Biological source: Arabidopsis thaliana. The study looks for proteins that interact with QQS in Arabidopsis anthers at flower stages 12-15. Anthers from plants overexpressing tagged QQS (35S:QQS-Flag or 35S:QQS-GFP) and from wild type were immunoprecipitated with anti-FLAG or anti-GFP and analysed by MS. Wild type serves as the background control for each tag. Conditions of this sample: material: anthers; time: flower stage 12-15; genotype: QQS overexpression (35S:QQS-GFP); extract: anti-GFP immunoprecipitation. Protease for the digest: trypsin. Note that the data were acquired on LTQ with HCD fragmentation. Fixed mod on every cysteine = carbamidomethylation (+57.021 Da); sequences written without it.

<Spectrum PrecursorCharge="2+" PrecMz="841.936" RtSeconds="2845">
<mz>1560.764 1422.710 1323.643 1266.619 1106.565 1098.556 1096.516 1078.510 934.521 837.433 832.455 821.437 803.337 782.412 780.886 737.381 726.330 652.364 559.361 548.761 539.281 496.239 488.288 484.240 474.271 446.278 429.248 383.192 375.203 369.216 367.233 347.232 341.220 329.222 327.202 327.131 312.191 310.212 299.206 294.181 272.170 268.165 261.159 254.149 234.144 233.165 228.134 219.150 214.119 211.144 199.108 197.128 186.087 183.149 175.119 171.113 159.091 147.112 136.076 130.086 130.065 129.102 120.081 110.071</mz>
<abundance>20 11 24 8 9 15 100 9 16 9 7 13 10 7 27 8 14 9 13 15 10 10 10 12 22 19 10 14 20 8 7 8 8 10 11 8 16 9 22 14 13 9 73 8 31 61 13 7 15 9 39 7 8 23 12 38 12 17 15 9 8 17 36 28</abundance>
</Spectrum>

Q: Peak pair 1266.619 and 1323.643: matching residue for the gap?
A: It works out to 57.024, which fits glycine (G) (residue mass 57.021).

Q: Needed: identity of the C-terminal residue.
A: K (lysine).

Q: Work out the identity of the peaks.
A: y1 = 147.112; y2 = 294.181; y4 = 496.239; y6 = 726.330; y10 = 1096.516; y10^2 = 548.761; y12 = 1266.619; y13 = 1323.643; y14 = 1422.710; b2 = 261.159; b5 = 474.271; y1-H2O = 129.102; y1-NH3 = 130.086; y10-H2O = 1078.510; a2 = 233.165; a5 = 446.278; int VGG = 214.119; int GGL = 228.134; int GLP = 268.165; int VGGL = 327.202; imm(F) = 120.081

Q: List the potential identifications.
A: IFVGGLPSSVTESDFK, probability 0.99

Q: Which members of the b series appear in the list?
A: b2 and b5.